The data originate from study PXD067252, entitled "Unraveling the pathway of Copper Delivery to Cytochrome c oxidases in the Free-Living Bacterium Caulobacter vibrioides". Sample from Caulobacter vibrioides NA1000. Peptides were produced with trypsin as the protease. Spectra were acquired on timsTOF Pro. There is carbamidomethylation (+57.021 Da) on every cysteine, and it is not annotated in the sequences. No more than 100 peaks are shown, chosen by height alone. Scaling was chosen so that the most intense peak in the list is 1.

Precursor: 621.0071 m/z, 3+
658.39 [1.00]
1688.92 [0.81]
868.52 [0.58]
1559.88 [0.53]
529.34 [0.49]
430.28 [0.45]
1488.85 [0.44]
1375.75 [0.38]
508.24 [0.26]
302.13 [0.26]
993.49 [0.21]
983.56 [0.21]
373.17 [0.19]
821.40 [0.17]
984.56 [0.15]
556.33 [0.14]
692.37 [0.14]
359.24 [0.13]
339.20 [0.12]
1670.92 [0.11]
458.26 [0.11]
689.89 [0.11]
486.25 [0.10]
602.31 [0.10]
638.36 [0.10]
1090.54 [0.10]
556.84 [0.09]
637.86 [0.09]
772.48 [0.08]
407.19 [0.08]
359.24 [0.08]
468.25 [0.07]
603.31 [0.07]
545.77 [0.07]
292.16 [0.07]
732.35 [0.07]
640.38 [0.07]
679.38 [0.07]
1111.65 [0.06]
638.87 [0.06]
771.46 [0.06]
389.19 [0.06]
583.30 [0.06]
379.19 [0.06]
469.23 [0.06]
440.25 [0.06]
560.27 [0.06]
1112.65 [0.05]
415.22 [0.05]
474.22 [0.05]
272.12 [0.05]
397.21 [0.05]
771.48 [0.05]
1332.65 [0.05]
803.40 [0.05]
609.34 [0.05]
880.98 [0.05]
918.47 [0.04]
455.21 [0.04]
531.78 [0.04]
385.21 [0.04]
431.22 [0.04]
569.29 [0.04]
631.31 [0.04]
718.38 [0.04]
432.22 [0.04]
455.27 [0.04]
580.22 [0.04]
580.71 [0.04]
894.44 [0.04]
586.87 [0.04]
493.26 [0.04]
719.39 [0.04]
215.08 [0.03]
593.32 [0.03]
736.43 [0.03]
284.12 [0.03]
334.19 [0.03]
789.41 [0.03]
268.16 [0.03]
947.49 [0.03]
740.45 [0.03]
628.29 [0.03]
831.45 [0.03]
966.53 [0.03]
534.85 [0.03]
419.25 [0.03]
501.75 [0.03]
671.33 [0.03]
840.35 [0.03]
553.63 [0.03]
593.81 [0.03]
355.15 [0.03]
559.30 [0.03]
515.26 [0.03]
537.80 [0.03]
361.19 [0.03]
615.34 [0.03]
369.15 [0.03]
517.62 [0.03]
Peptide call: TAEALTYKDPIEVAALR
Est. probability: 0.99
Modifications: none | Chemical formula: C83H137N21O27 | Theoretical neutral mass: 1859.9993 Da | Bond coverage: 13 of 16 | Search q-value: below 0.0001 | Protein match: FAD/FMN-containing dehydrogenase (CCNA_03500, A0A0H3CD86) | Protein's organism: Caulobacter vibrioides
Assignments: [(272.12, "int. AEA"), (284.12, "b3-H2O"), (292.16, "int. YK"), (302.13, "b3"), (359.24, "y3"), (373.17, "b4"), (385.21, "int. AEAL"), (407.19, "int. YKD"), (415.22, "int. EALT"), (430.28, "y4"), (431.22, "b8-NH3 2+"), (468.25, "b5-H2O"), (486.25, "b5"), (508.24, "int. TYKD"), (529.34, "y5"), (545.77, "b10 2+"), (556.33, "y10 2+"), (569.29, "b6-H2O"), (593.32, "b11-H2O 2+"), (593.81, "b11-NH3 2+"), (602.31, "b11 2+"), (615.34, "parent-NH3 3+"), (637.86, "y11 2+"), (638.36, "y11 2+ isotope"), (638.87, "y11 2+ 2nd isotope"), (640.38, "y6-H2O"), (658.39, "y6"), (679.38, "y12-H2O 2+"), (732.35, "b7-H2O"), (771.48, "y7"), (868.52, "y8"), (966.53, "y9-NH3"), (983.56, "y9"), (984.56, "y9 isotope"), (993.49, "b9"), (1090.54, "b10"), (1111.65, "y10"), (1112.65, "y10 isotope"), (1332.65, "b12"), (1375.75, "y12"), (1488.85, "y13"), (1559.88, "y14"), (1670.92, "y15-H2O"), (1688.92, "y15")]